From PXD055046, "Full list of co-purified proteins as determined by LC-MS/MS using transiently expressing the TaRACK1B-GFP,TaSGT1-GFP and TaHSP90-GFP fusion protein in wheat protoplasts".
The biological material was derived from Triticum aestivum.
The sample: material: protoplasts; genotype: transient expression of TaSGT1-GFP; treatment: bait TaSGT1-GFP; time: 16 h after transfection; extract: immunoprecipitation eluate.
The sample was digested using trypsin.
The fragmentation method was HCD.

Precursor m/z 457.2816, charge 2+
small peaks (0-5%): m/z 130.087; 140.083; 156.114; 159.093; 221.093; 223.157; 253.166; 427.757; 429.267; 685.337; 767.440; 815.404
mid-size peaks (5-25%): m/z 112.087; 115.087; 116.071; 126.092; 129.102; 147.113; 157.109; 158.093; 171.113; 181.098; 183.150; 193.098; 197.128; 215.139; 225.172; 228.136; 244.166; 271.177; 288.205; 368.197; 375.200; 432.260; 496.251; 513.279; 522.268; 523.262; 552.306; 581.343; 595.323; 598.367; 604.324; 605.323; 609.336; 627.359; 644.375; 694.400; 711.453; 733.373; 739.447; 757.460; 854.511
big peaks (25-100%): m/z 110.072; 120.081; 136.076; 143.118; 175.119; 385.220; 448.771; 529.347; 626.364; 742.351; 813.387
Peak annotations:
y1: 175.119
y2: 288.205
y4: 529.347
y5: 644.375
y6: 757.460
b3: 385.220
b4: 513.279
b5: 626.364
b6: 739.447
y1-H2O: 157.109
y1-NH3: 158.093
y2-NH3: 271.177
b2-NH3: 253.166
b3-NH3: 368.197
b4-NH3: 496.251
b5-NH3: 609.336
a5: 598.367
a6: 711.453
parent-NH3^2: 448.771
imm R-NH3: 112.087
Putative peptide: RLDQILR (very high, 98%)
Calculated mass: 912.5505 Da
Mass error: -2.0 ppm
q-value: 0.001
Precursor neutral mass: 912.549 Da
Order not fixed by the main ion series: none